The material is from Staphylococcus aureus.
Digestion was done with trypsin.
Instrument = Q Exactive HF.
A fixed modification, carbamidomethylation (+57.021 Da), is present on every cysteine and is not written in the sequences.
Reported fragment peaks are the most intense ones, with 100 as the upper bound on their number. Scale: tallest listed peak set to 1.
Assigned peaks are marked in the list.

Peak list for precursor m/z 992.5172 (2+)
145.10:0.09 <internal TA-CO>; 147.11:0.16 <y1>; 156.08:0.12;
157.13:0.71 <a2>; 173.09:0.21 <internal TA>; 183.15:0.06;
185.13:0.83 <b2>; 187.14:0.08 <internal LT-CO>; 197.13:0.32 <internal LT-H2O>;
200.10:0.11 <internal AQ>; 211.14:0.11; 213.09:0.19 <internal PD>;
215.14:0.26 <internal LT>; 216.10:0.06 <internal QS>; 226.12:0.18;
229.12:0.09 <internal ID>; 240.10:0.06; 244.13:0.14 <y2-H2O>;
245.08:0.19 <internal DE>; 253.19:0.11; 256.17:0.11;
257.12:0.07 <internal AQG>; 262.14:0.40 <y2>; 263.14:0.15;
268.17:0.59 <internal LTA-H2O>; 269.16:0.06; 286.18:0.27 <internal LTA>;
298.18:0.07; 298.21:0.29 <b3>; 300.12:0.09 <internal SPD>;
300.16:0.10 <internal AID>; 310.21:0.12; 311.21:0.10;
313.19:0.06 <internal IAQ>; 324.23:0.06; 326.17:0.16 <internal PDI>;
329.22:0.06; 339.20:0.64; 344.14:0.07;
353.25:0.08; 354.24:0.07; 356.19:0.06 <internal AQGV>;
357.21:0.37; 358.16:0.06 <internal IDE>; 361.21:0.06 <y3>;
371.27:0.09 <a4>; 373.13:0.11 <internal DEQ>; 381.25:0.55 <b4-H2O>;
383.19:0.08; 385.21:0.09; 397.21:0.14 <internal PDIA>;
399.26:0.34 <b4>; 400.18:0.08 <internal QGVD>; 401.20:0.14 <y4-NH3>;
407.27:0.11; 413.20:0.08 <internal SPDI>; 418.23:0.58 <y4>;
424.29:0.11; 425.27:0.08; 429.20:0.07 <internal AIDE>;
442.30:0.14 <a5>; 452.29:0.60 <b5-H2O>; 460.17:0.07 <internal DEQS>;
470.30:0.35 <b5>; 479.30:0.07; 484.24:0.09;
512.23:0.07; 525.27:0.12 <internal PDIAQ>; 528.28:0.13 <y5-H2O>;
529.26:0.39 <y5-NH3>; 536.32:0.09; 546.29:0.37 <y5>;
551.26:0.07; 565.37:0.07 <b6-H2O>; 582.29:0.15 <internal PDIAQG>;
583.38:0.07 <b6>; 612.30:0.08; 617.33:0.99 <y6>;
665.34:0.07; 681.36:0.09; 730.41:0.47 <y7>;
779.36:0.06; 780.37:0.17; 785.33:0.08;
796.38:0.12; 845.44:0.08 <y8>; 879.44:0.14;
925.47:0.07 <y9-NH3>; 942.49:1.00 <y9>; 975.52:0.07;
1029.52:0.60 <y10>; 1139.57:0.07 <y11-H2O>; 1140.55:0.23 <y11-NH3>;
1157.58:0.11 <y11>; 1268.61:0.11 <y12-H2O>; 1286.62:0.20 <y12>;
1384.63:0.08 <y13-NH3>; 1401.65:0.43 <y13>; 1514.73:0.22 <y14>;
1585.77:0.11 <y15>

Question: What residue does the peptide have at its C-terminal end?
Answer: K, that is, lysine.

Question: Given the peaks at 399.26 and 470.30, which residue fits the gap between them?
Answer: The spacing of 71.04 matches alanine (A), whose residue mass is 71.04.

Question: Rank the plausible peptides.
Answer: AILTAIDEQSPDIAQGVDK
P(correct): 99%

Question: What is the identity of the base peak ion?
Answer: The ion at m/z 942.49 is y9, corresponding to the last 9 residues (PDIAQGVDK), charge 1+.

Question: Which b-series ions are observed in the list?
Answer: b2, b3, b4, b5 and b6.

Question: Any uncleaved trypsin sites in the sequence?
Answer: It has none.